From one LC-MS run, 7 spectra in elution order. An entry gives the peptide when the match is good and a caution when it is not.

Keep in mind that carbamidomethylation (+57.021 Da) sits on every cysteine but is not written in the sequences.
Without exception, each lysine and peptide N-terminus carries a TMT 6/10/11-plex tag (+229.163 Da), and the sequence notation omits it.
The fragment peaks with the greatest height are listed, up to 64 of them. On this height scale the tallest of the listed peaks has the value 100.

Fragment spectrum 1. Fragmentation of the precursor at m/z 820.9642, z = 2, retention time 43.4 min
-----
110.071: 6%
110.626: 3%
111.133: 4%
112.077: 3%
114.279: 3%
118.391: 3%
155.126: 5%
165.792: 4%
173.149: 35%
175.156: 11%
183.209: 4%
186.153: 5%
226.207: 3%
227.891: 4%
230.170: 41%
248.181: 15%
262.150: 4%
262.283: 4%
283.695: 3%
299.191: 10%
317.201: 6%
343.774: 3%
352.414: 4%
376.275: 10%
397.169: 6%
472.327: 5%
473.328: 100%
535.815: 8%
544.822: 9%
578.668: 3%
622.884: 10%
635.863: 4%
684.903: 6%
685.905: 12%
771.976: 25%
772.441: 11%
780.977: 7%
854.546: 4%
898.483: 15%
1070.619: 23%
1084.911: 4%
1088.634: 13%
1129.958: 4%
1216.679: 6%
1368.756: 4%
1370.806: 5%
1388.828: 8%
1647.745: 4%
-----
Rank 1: S[Phospho]PTKTDPK (0.98)
Chemical formula: C61[13C]12H125N13[15N]3O23P
Share of listed intensity explained: 49%
Identified fragments: 230.170 is tag ion | 376.275 is y1 | 397.169 is b1 | 473.328 is y2 | 535.815 is b6-H3PO4 2+ | 622.884 is y7 2+ | 771.976 is p-H3PO4 2+ | 772.441 is PTKTD internal | 854.546 is b4-H3PO4 | 1070.619 is b6-H3PO4

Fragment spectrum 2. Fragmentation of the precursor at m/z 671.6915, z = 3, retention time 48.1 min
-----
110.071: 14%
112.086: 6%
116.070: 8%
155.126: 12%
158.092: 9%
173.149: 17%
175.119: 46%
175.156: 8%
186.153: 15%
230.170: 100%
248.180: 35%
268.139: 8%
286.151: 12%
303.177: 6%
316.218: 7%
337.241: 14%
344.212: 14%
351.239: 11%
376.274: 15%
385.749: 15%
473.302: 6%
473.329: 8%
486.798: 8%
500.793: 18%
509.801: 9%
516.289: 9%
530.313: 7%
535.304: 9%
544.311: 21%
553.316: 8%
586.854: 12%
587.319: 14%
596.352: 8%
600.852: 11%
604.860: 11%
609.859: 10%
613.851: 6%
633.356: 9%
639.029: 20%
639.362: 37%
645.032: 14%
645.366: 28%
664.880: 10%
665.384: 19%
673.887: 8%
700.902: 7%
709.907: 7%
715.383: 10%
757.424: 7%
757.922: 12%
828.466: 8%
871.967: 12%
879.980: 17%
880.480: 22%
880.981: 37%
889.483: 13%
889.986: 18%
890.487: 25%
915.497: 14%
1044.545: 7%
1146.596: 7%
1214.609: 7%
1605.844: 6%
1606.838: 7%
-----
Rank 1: NKS[Phospho]TESLQANVQR (0.90); NKST[Phospho]ESLQANVQR (0.10)
Chemical formula: C75[13C]8H144N23[15N]2O30P
Share of listed intensity explained: 45%
Identified fragments for the leading candidate: 112.086 is immonium R-NH3 | 158.092 is y1-NH3 | 175.119 is y1 | 230.170 is tag ion | 286.151 is y2-NH3 | 303.177 is y2 | 316.218 is a1 | 344.212 is b1 | 351.239 is b2 2+ | 385.749 is b3-H3PO4 2+ | 500.793 is b5-H3PO4 2+ | 516.289 is y4 | 544.311 is b6-H3PO4 2+ | 587.319 is y5 | 600.852 is b7-H3PO4 2+ | 639.029 is p-H3PO4 3+ | 639.362 is p-H3PO4 3+ isotope | 664.880 is b8-H3PO4 2+ | 715.383 is y6 | 757.424 is b10-H3PO4 2+ | 828.466 is y7 | 915.497 is y8 | 1044.545 is y9 | 1214.609 is y11-H3PO4

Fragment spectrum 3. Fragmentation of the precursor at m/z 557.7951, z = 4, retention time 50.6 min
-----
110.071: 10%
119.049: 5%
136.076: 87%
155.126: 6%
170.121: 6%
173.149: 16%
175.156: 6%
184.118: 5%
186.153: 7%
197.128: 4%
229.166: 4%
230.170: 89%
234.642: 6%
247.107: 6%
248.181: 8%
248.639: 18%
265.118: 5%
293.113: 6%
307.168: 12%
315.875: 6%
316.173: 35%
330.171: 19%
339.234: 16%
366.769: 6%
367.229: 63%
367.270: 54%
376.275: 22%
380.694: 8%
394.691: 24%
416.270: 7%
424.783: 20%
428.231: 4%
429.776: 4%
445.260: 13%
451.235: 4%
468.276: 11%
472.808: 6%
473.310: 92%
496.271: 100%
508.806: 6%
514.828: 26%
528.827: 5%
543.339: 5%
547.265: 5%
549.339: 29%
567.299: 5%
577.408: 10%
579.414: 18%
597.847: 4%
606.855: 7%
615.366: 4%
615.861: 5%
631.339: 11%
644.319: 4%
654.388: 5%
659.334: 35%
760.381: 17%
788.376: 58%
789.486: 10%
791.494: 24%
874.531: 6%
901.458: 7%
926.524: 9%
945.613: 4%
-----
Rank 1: HEYELNST[Phospho]PDKK (0.95); HEYELNS[Phospho]TPDKK (0.05)
Chemical formula: C87[13C]12H158N20[15N]3O32P
Share of listed intensity explained: 72%
Identified fragments for the leading candidate: 110.071 is immonium H | 136.076 is immonium Y | 184.118 is b1 2+ | 230.170 is tag ion | 248.639 is b2 2+ | 265.118 is EY-CO internal | 293.113 is EY internal | 315.875 is y4 3+ | 330.171 is b3 2+ | 339.234 is a1 | 367.229 is b1 | 367.270 is y2 2+ | 376.275 is y1 | 394.691 is b4 2+ | 416.270 is y3-NH3 2+ | 424.783 is y3 2+ | 451.235 is b5 2+ | 468.276 is a2 | 473.310 is y4 2+ | 496.271 is b2 | 514.828 is y5-H3PO4 2+ | 615.366 is y7-H3PO4 2+ | 631.339 is a3 | 659.334 is b3 | 760.381 is a4 | 788.376 is b4 | 901.458 is b5 | 945.613 is y4

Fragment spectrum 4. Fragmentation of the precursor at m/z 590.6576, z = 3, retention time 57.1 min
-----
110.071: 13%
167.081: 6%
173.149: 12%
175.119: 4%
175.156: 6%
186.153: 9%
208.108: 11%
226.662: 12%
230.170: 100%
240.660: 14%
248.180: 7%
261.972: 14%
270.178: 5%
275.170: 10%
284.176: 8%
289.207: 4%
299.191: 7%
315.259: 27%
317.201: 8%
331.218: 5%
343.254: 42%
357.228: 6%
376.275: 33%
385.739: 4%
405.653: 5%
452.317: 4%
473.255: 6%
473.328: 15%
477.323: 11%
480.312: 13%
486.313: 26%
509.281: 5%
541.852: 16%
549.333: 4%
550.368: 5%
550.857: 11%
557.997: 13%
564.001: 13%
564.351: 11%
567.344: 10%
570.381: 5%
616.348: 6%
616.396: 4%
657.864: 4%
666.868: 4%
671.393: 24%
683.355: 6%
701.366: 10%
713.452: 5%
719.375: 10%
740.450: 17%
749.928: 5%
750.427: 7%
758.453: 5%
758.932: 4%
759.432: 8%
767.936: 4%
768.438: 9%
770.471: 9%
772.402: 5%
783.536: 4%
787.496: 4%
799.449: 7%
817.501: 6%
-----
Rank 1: SS[Phospho]SLDALGPTRK (0.45); SSS[Phospho]LDALGPTRK (0.40); S[Phospho]SSLDALGPTRK (0.10)
Identified fragments for the leading candidate: 230.170 is tag ion | 289.207 is a1 | 317.201 is b1 | 357.228 is y4-NH3 2+ | 376.275 is y1 | 385.739 is y5-NH3 2+ | 473.255 is b3-H3PO4 | 486.313 is y7 2+ | 557.997 is p-H3PO4 3+ | 616.396 is y3-NH3 | 701.366 is b5-H3PO4 | 713.452 is y4-NH3 | 770.471 is y5-NH3 | 772.402 is b6-H3PO4 | 787.496 is y5

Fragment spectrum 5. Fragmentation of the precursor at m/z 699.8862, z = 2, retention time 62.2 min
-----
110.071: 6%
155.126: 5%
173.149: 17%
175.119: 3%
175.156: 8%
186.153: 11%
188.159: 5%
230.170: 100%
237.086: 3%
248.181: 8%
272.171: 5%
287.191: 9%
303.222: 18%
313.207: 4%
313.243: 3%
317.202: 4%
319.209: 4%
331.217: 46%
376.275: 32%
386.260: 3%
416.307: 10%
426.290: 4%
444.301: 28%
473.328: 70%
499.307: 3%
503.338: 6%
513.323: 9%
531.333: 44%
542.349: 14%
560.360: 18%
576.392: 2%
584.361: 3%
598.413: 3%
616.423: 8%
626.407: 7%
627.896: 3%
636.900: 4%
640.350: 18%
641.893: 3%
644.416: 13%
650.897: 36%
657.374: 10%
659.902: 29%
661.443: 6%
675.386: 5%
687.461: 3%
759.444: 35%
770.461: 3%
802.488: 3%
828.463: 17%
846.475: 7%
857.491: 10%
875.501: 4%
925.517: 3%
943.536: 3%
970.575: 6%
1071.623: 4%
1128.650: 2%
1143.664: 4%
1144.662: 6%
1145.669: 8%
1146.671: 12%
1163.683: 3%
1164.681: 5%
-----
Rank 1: TAITTAS[Phospho]IRR (0.90)
Chemical formula: C53[13C]4H105N17[15N]O20P
Share of listed intensity explained: 34%
Identified fragments: 175.119 is y1 | 230.170 is tag ion | 303.222 is a1 | 313.207 is y2-H2O | 331.217 is b1 | 426.290 is y3-H2O | 444.301 is y3 | 513.323 is y4-H3PO4 | 584.361 is y5-H3PO4 | 650.897 is p-H3PO4 2+ | 770.461 is b6-H2O | 857.491 is b7-H3PO4 | 970.575 is b8-H3PO4

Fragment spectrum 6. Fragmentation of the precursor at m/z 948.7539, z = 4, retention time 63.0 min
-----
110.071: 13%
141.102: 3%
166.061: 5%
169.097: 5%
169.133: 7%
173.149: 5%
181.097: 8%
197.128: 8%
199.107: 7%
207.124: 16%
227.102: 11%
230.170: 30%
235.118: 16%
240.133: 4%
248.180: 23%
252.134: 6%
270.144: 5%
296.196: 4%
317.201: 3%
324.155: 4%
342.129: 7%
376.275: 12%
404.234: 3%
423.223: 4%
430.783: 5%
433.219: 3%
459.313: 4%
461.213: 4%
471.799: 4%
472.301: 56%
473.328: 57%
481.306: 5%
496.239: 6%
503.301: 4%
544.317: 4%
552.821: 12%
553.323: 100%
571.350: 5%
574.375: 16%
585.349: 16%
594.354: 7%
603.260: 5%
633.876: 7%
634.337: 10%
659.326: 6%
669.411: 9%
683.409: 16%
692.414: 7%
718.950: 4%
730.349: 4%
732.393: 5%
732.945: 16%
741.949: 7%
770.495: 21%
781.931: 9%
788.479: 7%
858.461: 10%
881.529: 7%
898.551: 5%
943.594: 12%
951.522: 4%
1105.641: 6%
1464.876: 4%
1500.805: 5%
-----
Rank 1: SSVKT[Phospho]PEPVVPTAPEPHPTTSTDQPVTPK (0.99)
Chemical formula: C157[13C]12H275N37[15N]3O55P
Share of listed intensity explained: 64%
Identified fragments: 110.071 is immonium H | 141.102 is AP-CO internal | 169.097 is AP internal | 169.133 is PV-CO internal | 181.097 is PT-H2O internal | 197.128 is PV internal | 199.107 is PT internal | 207.124 is PH-CO internal | 227.102 is PE internal | 230.170 is tag ion | 235.118 is PH internal | 252.134 is PTA-H2O internal | 270.144 is PTA internal | 296.196 is PVV internal | 317.201 is b1 | 324.155 is PEP internal | 376.275 is y1 | 404.234 is b2 | 423.223 is PEPV internal | 430.783 is b4 2+ | 433.219 is PHPT internal | 461.213 is PEPH internal | 472.301 is b5-H3PO4 2+ | 473.328 is y2 | 496.239 is PTAPE internal | 503.301 is b3 | 574.375 is y3 | 585.349 is b7-H3PO4 2+ | 603.260 is PTTSTD internal | 633.876 is b8-H3PO4 2+ | 634.337 is b7 2+ | 683.409 is b9-H3PO4 2+ | 732.393 is b9 2+ | 732.945 is b10-H3PO4 2+ | 770.495 is y5 | 781.931 is b10 2+ | 881.529 is y6-NH3 | 898.551 is y6 | 943.594 is b5-H3PO4 | 1464.876 is b10-H3PO4 | 1500.805 is y12

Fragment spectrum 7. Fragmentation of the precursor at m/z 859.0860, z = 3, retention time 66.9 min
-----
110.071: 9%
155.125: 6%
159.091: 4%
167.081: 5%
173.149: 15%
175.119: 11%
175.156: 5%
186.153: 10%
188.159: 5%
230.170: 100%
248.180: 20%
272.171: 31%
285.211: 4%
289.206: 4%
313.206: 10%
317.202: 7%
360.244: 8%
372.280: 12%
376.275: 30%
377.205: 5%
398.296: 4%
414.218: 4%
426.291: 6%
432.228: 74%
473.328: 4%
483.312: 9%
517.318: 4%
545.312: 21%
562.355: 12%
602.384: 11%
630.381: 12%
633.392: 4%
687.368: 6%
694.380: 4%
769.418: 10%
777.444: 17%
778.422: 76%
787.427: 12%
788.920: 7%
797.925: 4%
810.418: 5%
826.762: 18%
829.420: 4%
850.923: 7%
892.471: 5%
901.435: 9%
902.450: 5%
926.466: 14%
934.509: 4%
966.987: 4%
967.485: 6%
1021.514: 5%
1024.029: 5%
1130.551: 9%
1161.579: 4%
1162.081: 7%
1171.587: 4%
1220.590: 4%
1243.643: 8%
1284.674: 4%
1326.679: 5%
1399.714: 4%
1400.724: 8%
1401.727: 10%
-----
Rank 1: SDLPGSDKDT[Phospho]EDGSAWK (0.95)
Chemical formula: C99[13C]12H175N23[15N]3O41P
Share of listed intensity explained: 42%
Identified fragments: 159.091 is immonium W | 230.170 is tag ion | 289.206 is a1 | 317.202 is b1 | 376.275 is y1 | 414.218 is b2-H2O | 432.228 is b2 | 517.318 is a3 | 545.312 is b3 | 562.355 is y2 | 633.392 is y3 | 687.368 is b9 2+ | 777.444 is y5 | 788.920 is y10-H3PO4 2+ | 829.420 is PGSDKD internal | 850.923 is b12-H3PO4 2+ | 892.471 is y6 | 966.987 is y14-H3PO4 2+ | 967.485 is y14-H3PO4 2+ isotope | 1021.514 is y7

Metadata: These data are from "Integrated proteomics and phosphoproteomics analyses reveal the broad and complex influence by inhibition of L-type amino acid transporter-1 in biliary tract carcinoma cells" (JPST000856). The sample analysed here came from Homo sapiens. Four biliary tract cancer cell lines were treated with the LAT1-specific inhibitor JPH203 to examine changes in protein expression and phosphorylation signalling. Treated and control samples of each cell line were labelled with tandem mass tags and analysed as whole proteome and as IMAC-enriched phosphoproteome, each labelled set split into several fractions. Experimental condition: strain: HuCCT1; material: biliary tract cancer cells; extract: IMAC phosphopeptide enrichment. enzyme=trypsin. Source instrument: Q Exactive.